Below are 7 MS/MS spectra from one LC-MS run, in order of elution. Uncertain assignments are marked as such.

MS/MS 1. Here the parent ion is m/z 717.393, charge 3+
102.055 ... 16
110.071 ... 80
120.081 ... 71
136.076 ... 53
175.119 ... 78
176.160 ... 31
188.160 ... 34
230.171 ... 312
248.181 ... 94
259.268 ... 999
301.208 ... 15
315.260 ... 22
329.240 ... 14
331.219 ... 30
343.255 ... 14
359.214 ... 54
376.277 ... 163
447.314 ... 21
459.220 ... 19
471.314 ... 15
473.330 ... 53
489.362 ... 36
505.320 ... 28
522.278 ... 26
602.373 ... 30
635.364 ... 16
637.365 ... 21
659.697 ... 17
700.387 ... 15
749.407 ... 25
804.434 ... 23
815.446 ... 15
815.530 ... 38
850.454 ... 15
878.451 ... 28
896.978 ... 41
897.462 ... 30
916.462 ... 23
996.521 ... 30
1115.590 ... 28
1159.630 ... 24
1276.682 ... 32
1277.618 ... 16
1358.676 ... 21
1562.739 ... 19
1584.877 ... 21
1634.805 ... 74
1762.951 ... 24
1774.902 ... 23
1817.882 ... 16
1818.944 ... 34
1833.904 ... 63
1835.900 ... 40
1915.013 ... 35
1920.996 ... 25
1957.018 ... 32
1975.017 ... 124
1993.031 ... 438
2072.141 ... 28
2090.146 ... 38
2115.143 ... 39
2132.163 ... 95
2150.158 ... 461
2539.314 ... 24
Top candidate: none found
Measured neutral mass: 2149.157 Da

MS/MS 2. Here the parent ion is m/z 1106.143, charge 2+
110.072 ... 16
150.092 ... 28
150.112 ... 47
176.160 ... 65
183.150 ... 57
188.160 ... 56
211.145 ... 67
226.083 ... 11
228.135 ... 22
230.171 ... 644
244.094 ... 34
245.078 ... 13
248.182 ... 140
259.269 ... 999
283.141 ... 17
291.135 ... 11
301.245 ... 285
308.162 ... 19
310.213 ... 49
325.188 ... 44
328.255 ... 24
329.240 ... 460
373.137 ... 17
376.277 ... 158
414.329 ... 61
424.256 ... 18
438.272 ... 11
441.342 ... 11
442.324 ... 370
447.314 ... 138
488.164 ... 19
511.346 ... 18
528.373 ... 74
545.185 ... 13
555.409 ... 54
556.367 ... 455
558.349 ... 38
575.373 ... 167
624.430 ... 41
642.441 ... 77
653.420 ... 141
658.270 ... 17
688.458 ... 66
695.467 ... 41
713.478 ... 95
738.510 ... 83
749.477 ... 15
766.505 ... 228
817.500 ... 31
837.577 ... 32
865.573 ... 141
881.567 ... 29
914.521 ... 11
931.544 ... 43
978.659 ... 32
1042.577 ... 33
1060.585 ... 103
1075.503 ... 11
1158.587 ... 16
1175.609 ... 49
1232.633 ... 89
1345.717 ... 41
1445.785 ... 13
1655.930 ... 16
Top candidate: [TMT6plex]-VLNPIVIGN[Deamidated]ENEIQAK[TMT6plex] as its M+1 isotope (probable)
Mods: a TMT 6/10/11-plex tag on the N-terminus, deamidation on N9 and a TMT 6/10/11-plex tag on K16
Protein match: Phosphate acetyltransferase (pta, P39646)
Residues: 41-56
Measured neutral mass: 2210.271 Da (M+1 peak)
Marked peaks:
110.072 ... 16 unassigned
150.092 ... 28 unassigned
150.112 ... 47 unassigned
176.160 ... 65 unassigned
183.150 ... 57 int. PI-28
188.160 ... 56 unassigned
211.145 ... 67 int. PI
226.083 ... 11 int. EN-18
228.135 ... 22 int. LN
230.171 ... 644 intact tag
244.094 ... 34 int. EN
245.078 ... 13 int. N[Deamidated]E
248.182 ... 140 unassigned
259.269 ... 999 unassigned
283.141 ... 17 unassigned
291.135 ... 11 unassigned
301.245 ... 285 a1
308.162 ... 19 unassigned
310.213 ... 49 int. PIV
325.188 ... 44 int. LNP
328.255 ... 24 unassigned
329.240 ... 460 b1
373.137 ... 17 int. ENE
376.277 ... 158 y1
414.329 ... 61 a2
424.256 ... 18 int. NPIV
438.272 ... 11 int. LNPI
441.342 ... 11 unassigned
442.324 ... 370 b2
447.314 ... 138 y2
488.164 ... 19 int. N[Deamidated]ENE
511.346 ... 18 unassigned
528.373 ... 74 a3
545.185 ... 13 unassigned
555.409 ... 54 unassigned
556.367 ... 455 b3
558.349 ... 38 y3-17
575.373 ... 167 y3
624.430 ... 41 unassigned
642.441 ... 77 unassigned
653.420 ... 141 b4
658.270 ... 17 unassigned
688.458 ... 66 y4
695.467 ... 41 unassigned
713.478 ... 95 unassigned
738.510 ... 83 a5
749.477 ... 15 b5-17
766.505 ... 228 b5
817.500 ... 31 y5
837.577 ... 32 a6
865.573 ... 141 b6
881.567 ... 29 unassigned
914.521 ... 11 y6-17
931.544 ... 43 y6
978.659 ... 32 b7
1042.577 ... 33 y7-18
1060.585 ... 103 y7
1075.503 ... 11 unassigned
1158.587 ... 16 y8-17
1175.609 ... 49 y8
1232.633 ... 89 y9
1345.717 ... 41 y10
1445.785 ... 13 unassigned
1655.930 ... 16 unassigned

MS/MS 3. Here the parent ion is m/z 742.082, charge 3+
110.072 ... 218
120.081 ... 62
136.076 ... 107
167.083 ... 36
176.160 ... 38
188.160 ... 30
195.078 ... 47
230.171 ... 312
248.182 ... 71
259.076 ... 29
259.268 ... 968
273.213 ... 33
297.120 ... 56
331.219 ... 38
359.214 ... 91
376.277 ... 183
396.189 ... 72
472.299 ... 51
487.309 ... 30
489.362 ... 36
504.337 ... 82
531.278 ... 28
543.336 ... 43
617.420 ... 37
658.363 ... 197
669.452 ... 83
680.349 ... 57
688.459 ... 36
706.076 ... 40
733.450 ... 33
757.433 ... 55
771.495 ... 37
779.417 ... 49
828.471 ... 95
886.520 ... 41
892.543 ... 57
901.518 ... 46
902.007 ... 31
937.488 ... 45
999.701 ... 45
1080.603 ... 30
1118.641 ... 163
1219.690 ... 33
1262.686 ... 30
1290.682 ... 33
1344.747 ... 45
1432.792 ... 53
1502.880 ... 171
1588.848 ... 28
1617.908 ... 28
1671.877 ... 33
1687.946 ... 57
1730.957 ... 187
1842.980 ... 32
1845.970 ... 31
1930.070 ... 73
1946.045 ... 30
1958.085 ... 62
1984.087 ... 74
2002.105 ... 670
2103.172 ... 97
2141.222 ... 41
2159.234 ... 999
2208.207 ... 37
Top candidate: [TMT6plex]-ELADVALTPEGLAGM[Oxidation]IK[TMT6plex] plus a sodium ion in place of a proton (+21.982 Da), site not determined (possible)
Measured neutral mass: 2223.224 Da
Marked peaks:
110.072 ... 218 unassigned
120.081 ... 62 unassigned
136.076 ... 107 unassigned
167.083 ... 36 unassigned
176.160 ... 38 unassigned
188.160 ... 30 unassigned
195.078 ... 47 unassigned
230.171 ... 312 intact tag
248.182 ... 71 unassigned
259.076 ... 29 unassigned
259.268 ... 968 unassigned
273.213 ... 33 unassigned
297.120 ... 56 unassigned
331.219 ... 38 a1
359.214 ... 91 b1
376.277 ... 183 y1
396.189 ... 72 unassigned
472.299 ... 51 b2
487.309 ... 30 unassigned
489.362 ... 36 y2
504.337 ... 82 unassigned
531.278 ... 28 unassigned
543.336 ... 43 b3
617.420 ... 37 unassigned
658.363 ... 197 b4
669.452 ... 83 unassigned
680.349 ... 57 unassigned
688.459 ... 36 unassigned
706.076 ... 40 unassigned
733.450 ... 33 unassigned
757.433 ... 55 b5
771.495 ... 37 unassigned
779.417 ... 49 unassigned
828.471 ... 95 b6
886.520 ... 41 unassigned
892.543 ... 57 unassigned
901.518 ... 46 unassigned
902.007 ... 31 unassigned
937.488 ... 45 unassigned
999.701 ... 45 unassigned
1080.603 ... 30 unassigned
1118.641 ... 163 y9-64
1219.690 ... 33 y10-64
1262.686 ... 30 a10
1290.682 ... 33 b10
1344.747 ... 45 unassigned
1432.792 ... 53 unassigned
1502.880 ... 171 y13-64
1588.848 ... 28 b14
1617.908 ... 28 y14-64
1671.877 ... 33 b15-64
1687.946 ... 57 unassigned
1730.957 ... 187 unassigned
1842.980 ... 32 unassigned
1845.970 ... 31 unassigned
1930.070 ... 73 unassigned
1946.045 ... 30 unassigned
1958.085 ... 62 unassigned
1984.087 ... 74 unassigned
2002.105 ... 670 unassigned
2103.172 ... 97 unassigned
2141.222 ... 41 unassigned
2159.234 ... 999 unassigned
2208.207 ... 37 unassigned

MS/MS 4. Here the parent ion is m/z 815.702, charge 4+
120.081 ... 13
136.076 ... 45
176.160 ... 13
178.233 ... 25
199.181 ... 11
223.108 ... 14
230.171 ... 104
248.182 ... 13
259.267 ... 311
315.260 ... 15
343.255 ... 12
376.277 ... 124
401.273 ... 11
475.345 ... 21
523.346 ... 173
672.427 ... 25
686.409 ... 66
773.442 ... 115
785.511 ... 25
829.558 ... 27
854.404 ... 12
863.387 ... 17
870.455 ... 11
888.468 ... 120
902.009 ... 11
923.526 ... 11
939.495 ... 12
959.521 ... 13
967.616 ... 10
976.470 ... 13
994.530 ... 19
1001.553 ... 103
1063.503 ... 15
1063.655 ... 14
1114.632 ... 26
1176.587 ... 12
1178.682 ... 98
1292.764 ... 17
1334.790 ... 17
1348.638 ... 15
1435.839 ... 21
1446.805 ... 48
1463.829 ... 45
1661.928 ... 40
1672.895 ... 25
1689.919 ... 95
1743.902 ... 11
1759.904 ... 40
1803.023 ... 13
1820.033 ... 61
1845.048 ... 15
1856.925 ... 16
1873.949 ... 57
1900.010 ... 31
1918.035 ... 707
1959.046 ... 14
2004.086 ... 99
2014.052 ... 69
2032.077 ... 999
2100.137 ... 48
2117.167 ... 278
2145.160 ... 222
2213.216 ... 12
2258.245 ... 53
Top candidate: [TMT6plex]-IK[TMT6plex]EAYDREPELDNLLLDSYFK[TMT6plex] as its M+1 isotope (confident)
Mods: a TMT 6/10/11-plex tag on the N-terminus, a TMT 6/10/11-plex tag on K2 and a TMT 6/10/11-plex tag on K21
Protein match: 6-phosphogluconate dehydrogenase, NADP(+)-dependent, decarboxylating (gndA, P80859)
Residues: 375-395
Measured neutral mass: 3258.779 Da (M+1 peak)
Marked peaks:
120.081 ... 13 imm. F
136.076 ... 45 imm. Y
176.160 ... 13 unassigned
178.233 ... 25 unassigned
199.181 ... 11 unassigned
223.108 ... 14 unassigned
230.171 ... 104 intact tag
248.182 ... 13 unassigned
259.267 ... 311 unassigned
315.260 ... 15 a1
343.255 ... 12 b1
376.277 ... 124 y1
401.273 ... 11 unassigned
475.345 ... 21 unassigned
523.346 ... 173 y2
672.427 ... 25 unassigned
686.409 ... 66 y3
773.442 ... 115 y4
785.511 ... 25 unassigned
829.558 ... 27 b3
854.404 ... 12 unassigned
863.387 ... 17 unassigned
870.455 ... 11 y5-18
888.468 ... 120 y5
902.009 ... 11 b11^2+
923.526 ... 11 unassigned
939.495 ... 12 unassigned
959.521 ... 13 b12^2+
967.616 ... 10 unassigned
976.470 ... 13 unassigned
994.530 ... 19 unassigned
1001.553 ... 103 y6
1063.503 ... 15 unassigned
1063.655 ... 14 b5
1114.632 ... 26 y7
1176.587 ... 12 unassigned
1178.682 ... 98 b6
1292.764 ... 17 unassigned
1334.790 ... 17 b7
1348.638 ... 15 unassigned
1435.839 ... 21 a8
1446.805 ... 48 b8-17
1463.829 ... 45 b8
1661.928 ... 40 a10
1672.895 ... 25 b10-17
1689.919 ... 95 b10
1743.902 ... 11 unassigned
1759.904 ... 40 unassigned
1803.023 ... 13 b11
1820.033 ... 61 unassigned
1845.048 ... 15 unassigned
1856.925 ... 16 unassigned
1873.949 ... 57 unassigned
1900.010 ... 31 b12-18
1918.035 ... 707 b12
1959.046 ... 14 unassigned
2004.086 ... 99 a13
2014.052 ... 69 b13-18
2032.077 ... 999 b13
2100.137 ... 48 unassigned
2117.167 ... 278 a14
2145.160 ... 222 b14
2213.216 ... 12 unassigned
2258.245 ... 53 b15

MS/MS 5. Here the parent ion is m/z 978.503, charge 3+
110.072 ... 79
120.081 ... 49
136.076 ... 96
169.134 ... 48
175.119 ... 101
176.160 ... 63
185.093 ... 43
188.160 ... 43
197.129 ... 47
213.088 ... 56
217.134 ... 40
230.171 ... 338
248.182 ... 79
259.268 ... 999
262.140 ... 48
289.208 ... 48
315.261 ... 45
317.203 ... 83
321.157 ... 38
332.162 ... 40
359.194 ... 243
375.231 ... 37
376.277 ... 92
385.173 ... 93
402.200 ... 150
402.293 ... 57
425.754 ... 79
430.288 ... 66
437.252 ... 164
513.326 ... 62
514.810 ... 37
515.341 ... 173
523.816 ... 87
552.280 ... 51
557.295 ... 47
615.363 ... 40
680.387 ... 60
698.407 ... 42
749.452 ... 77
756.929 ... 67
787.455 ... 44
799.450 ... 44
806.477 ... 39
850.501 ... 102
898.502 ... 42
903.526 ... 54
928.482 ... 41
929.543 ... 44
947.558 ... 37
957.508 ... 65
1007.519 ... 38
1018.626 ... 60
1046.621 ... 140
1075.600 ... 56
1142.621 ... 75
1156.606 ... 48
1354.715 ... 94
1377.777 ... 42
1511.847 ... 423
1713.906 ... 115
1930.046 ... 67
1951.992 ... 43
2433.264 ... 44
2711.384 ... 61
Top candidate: [TMT6plex]-SLM[Oxidation]ANTELDSN[Deamidated]FK[TMT6plex]NVLEDVYR (likely)
Measured neutral mass: 2932.487 Da
Marked peaks:
110.072 ... 79 unassigned
120.081 ... 49 imm. F
136.076 ... 96 imm. Y
169.134 ... 48 unassigned
175.119 ... 101 y1
176.160 ... 63 unassigned
185.093 ... 43 unassigned
188.160 ... 43 unassigned
197.129 ... 47 unassigned
213.088 ... 56 unassigned
217.134 ... 40 unassigned
230.171 ... 338 intact tag
248.182 ... 79 unassigned
259.268 ... 999 unassigned
262.140 ... 48 unassigned
289.208 ... 48 a1
315.261 ... 45 unassigned
317.203 ... 83 b1
321.157 ... 38 y2-17
332.162 ... 40 y5-18^2+
359.194 ... 243 unassigned
375.231 ... 37 unassigned
376.277 ... 92 unassigned
385.173 ... 93 unassigned
402.200 ... 150 unassigned
402.293 ... 57 a2
425.754 ... 79 unassigned
430.288 ... 66 b2
437.252 ... 164 y3
513.326 ... 62 b3-64
514.810 ... 37 unassigned
515.341 ... 173 unassigned
523.816 ... 87 unassigned
552.280 ... 51 y4
557.295 ... 47 unassigned
615.363 ... 40 unassigned
680.387 ... 60 unassigned
698.407 ... 42 b5-64
749.452 ... 77 unassigned
756.929 ... 67 unassigned
787.455 ... 44 unassigned
799.450 ... 44 b6-64
806.477 ... 39 unassigned
850.501 ... 102 unassigned
898.502 ... 42 unassigned
903.526 ... 54 unassigned
928.482 ... 41 unassigned
929.543 ... 44 unassigned
947.558 ... 37 unassigned
957.508 ... 65 unassigned
1007.519 ... 38 y8
1018.626 ... 60 unassigned
1046.621 ... 140 unassigned
1075.600 ... 56 unassigned
1142.621 ... 75 unassigned
1156.606 ... 48 b9-64
1354.715 ... 94 unassigned
1377.777 ... 42 unassigned
1511.847 ... 423 y10
1713.906 ... 115 y12
1930.046 ... 67 unassigned
1951.992 ... 43 unassigned
2433.264 ... 44 b18-64
2711.384 ... 61 unassigned

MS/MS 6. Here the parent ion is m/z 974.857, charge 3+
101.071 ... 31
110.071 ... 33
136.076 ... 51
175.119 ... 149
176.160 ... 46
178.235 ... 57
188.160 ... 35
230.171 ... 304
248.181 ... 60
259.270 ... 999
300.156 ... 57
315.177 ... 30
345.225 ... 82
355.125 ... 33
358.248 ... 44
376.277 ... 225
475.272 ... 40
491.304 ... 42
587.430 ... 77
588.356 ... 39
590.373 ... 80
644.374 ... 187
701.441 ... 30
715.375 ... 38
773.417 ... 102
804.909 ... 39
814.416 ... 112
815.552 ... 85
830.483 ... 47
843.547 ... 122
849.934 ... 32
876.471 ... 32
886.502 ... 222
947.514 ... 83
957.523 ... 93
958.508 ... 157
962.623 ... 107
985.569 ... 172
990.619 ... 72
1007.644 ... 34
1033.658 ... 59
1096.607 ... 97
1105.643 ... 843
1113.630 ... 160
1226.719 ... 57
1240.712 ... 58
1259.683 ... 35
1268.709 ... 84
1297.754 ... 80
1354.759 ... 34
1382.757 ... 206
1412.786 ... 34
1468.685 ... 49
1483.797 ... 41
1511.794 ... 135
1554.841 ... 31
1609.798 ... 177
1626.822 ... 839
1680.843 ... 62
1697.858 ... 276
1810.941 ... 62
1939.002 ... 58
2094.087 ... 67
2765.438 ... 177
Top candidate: [TMT6plex]-SSAILEPGMVVTVEPGIYIPETGGVR, carrying a sodium ion in place of a proton (+21.982 Da) at an undetermined site (possible)
Measured neutral mass: 2921.549 Da
Marked peaks:
101.071 ... 31 unassigned
110.071 ... 33 unassigned
136.076 ... 51 imm. Y
175.119 ... 149 y1
176.160 ... 46 unassigned
178.235 ... 57 unassigned
188.160 ... 35 unassigned
230.171 ... 304 intact tag
248.181 ... 60 unassigned
259.270 ... 999 unassigned
300.156 ... 57 unassigned
315.177 ... 30 unassigned
345.225 ... 82 unassigned
355.125 ... 33 unassigned
358.248 ... 44 unassigned
376.277 ... 225 unassigned
475.272 ... 40 b3
491.304 ... 42 unassigned
587.430 ... 77 unassigned
588.356 ... 39 b4
590.373 ... 80 unassigned
644.374 ... 187 unassigned
701.441 ... 30 b5
715.375 ... 38 y7
773.417 ... 102 unassigned
804.909 ... 39 unassigned
814.416 ... 112 unassigned
815.552 ... 85 unassigned
830.483 ... 47 b6
843.547 ... 122 unassigned
849.934 ... 32 unassigned
876.471 ... 32 unassigned
886.502 ... 222 unassigned
947.514 ... 83 unassigned
957.523 ... 93 unassigned
958.508 ... 157 unassigned
962.623 ... 107 unassigned
985.569 ... 172 unassigned
990.619 ... 72 unassigned
1007.644 ... 34 unassigned
1033.658 ... 59 unassigned
1096.607 ... 97 unassigned
1105.643 ... 843 unassigned
1113.630 ... 160 unassigned
1226.719 ... 57 unassigned
1240.712 ... 58 unassigned
1259.683 ... 35 unassigned
1268.709 ... 84 unassigned
1297.754 ... 80 unassigned
1354.759 ... 34 unassigned
1382.757 ... 206 unassigned
1412.786 ... 34 unassigned
1468.685 ... 49 unassigned
1483.797 ... 41 unassigned
1511.794 ... 135 unassigned
1554.841 ... 31 unassigned
1609.798 ... 177 unassigned
1626.822 ... 839 unassigned
1680.843 ... 62 unassigned
1697.858 ... 276 unassigned
1810.941 ... 62 unassigned
1939.002 ... 58 y18
2094.087 ... 67 unassigned
2765.438 ... 177 unassigned

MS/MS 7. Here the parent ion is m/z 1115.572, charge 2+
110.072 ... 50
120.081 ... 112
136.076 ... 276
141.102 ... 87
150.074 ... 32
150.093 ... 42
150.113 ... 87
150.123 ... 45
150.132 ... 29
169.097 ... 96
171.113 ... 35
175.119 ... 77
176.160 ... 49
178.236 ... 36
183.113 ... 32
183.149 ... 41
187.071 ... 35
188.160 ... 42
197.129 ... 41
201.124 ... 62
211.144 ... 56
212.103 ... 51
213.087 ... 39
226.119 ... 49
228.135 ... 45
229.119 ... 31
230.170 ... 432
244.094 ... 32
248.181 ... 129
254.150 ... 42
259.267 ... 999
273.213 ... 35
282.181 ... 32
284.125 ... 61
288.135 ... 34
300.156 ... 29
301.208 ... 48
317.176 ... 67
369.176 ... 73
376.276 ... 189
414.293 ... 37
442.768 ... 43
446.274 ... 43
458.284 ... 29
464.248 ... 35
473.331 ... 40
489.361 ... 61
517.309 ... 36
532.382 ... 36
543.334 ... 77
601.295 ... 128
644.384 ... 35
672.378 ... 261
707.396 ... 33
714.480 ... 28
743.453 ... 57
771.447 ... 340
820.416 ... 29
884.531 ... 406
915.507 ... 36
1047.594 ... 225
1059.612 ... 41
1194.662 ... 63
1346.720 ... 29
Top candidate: [TMT6plex]-ALEEVIYFASYVVTDPAN (likely)
Measured neutral mass: 2229.129 Da
Marked peaks:
110.072 ... 50 unassigned
120.081 ... 112 imm. F
136.076 ... 276 imm. Y
141.102 ... 87 unassigned
150.074 ... 32 unassigned
150.093 ... 42 unassigned
150.113 ... 87 unassigned
150.123 ... 45 unassigned
150.132 ... 29 unassigned
169.097 ... 96 unassigned
171.113 ... 35 unassigned
175.119 ... 77 unassigned
176.160 ... 49 unassigned
178.236 ... 36 unassigned
183.113 ... 32 unassigned
183.149 ... 41 unassigned
187.071 ... 35 y2-17
188.160 ... 42 unassigned
197.129 ... 41 unassigned
201.124 ... 62 unassigned
211.144 ... 56 unassigned
212.103 ... 51 unassigned
213.087 ... 39 unassigned
226.119 ... 49 unassigned
228.135 ... 45 unassigned
229.119 ... 31 unassigned
230.170 ... 432 intact tag
244.094 ... 32 unassigned
248.181 ... 129 unassigned
254.150 ... 42 unassigned
259.267 ... 999 unassigned
273.213 ... 35 a1
282.181 ... 32 unassigned
284.125 ... 61 y3-17
288.135 ... 34 unassigned
300.156 ... 29 unassigned
301.208 ... 48 b1
317.176 ... 67 unassigned
369.176 ... 73 unassigned
376.276 ... 189 unassigned
414.293 ... 37 b2
442.768 ... 43 unassigned
446.274 ... 43 unassigned
458.284 ... 29 unassigned
464.248 ... 35 unassigned
473.331 ... 40 unassigned
489.361 ... 61 unassigned
517.309 ... 36 unassigned
532.382 ... 36 unassigned
543.334 ... 77 b3
601.295 ... 128 unassigned
644.384 ... 35 a4
672.378 ... 261 b4
707.396 ... 33 unassigned
714.480 ... 28 unassigned
743.453 ... 57 a5
771.447 ... 340 b5
820.416 ... 29 unassigned
884.531 ... 406 b6
915.507 ... 36 unassigned
1047.594 ... 225 b7
1059.612 ... 41 unassigned
1194.662 ... 63 b8
1346.720 ... 29 unassigned

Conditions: Sampled organism(s): Bacillus subtilis PY79. Enzyme used for proteolysis: trypsin. The measurements were made on Orbitrap Fusion.